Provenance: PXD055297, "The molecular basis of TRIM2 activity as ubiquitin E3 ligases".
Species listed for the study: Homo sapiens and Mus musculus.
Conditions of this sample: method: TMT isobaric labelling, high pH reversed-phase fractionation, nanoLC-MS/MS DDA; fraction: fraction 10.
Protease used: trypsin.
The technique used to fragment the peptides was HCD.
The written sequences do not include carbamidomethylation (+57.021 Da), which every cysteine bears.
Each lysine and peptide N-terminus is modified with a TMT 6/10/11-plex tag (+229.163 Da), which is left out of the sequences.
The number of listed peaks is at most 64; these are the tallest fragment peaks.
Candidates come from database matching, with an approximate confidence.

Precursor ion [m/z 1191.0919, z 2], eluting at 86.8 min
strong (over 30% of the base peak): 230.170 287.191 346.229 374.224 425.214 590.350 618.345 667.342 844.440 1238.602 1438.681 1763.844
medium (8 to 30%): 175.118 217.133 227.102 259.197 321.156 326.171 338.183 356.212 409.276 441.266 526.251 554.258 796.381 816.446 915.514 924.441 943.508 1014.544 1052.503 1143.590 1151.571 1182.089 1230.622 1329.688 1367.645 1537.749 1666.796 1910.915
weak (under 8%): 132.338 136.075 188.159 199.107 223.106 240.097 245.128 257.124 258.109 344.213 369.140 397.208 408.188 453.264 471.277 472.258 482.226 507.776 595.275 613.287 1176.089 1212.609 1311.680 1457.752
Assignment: GSPFPEVAESVQQELESYR
Probability correct: 99%
Modifications: only the fixed ones; Matched intensity: 93%; Cleavages seen: 18 of 18; Neutral mass: 2380.169 Da; Residues whose order the peaks leave open: none
Labelled peaks:
ion	m/z
b2	374.224
a4	590.350
b4	618.345
y15	1763.844
a2	346.229
whole tag	230.170
b6	844.440
y12	1438.681
y3	425.214
b1	287.191
y10	1238.602
y5	667.342
b7	943.508
y13	1537.749
y1	175.118
int. PE	227.102
p-H2O++	1182.089
y11	1367.645
y8	1052.503
b9	1143.590
a6	816.446
b8	1014.544
int. PEV	326.171
y4	554.258
b10	1230.622
a1	259.197
y6	796.381
y7	924.441
a7	915.514
y9	1151.571
int. PEVAE	526.251
b2-H2O	356.212
y14	1666.796
y16	1910.915
int. PF-CO	217.133
b11	1329.688
y2	338.183
y2-NH3	321.156
int. QE-H2O	240.097
int. PEVA	397.208
b10-H2O	1212.609
b11-H2O	1311.680
b12	1457.752
y3-NH3	408.188
int. PF	245.128
b3	471.277
int. QE	258.109
int. PE-CO	199.107
int. QQ	257.124
b3-H2O	453.264
int. PEVAES	613.287
Imm-Y	136.075